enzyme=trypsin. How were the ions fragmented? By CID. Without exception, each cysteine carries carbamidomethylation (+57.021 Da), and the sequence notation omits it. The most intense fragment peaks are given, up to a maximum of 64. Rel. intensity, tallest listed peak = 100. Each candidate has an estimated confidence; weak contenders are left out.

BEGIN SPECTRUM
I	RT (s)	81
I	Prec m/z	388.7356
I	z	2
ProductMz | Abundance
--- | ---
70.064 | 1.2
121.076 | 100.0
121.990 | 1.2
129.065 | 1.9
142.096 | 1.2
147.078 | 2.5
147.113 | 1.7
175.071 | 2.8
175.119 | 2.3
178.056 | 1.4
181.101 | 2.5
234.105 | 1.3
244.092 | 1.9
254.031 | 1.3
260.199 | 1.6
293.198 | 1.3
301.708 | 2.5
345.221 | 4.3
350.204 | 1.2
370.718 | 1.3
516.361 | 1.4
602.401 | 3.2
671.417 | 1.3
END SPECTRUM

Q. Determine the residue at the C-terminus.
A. K (lysine).

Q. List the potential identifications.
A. SSSVLRK
Match probability: 95%
Other contenders: none

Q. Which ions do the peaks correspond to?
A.
147.078 → a2+
147.113 → y1+
175.071 → b2+
234.105 → a3+
244.092 → b3-H2O+
301.708 → y5++
345.221 → y6++
602.401 → y5+
671.417 → y6-H2O+